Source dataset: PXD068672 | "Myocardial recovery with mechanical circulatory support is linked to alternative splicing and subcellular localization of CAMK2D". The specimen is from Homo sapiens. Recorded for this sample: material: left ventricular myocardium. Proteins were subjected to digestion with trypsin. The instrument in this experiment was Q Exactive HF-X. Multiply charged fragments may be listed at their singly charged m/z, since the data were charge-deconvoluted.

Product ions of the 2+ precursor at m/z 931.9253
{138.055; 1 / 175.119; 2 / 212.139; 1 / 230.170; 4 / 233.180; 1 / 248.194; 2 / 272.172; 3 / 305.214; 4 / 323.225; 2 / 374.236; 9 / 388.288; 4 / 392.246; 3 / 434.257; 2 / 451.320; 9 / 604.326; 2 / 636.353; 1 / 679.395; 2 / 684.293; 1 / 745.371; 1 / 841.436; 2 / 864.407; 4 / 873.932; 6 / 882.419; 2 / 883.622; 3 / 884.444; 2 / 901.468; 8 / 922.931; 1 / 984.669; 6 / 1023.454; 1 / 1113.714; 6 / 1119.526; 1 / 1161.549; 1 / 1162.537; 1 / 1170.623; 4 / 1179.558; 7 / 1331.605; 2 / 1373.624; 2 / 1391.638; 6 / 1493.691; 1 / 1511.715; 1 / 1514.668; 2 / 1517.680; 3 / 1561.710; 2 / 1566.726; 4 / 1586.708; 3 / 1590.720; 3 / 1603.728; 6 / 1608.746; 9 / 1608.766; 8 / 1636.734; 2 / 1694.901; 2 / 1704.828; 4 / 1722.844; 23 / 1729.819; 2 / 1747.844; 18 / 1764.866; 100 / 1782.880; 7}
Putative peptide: (tmtpro)-S(ph)PDYDFYYRPR (very likely)
Modifications: a TMTpro tag on the N-terminus and phosphorylation on S1 | Formula: C77[13C]7H117N18[15N]2O26P | Precursor error: -0.0 ppm | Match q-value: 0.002 | Protein: Titin (TTN, Q8WZ42) | Protein positions: 33000-33010 | Protein's organism: Homo sapiens | Neutral mass: 1861.836 Da
Interpreted peaks: y6 901.468 | y8 1179.558 | y10 1391.638 | b5-H3PO4 864.407 | cleaved tag 305.214 | y2 272.172 | y10-H2O 1373.624 | y6-NH3 884.444 | y1 175.119 | b9-H3PO4 1493.691 | b3 684.293 | y8-H2O 1161.549 | y8-NH3 1162.537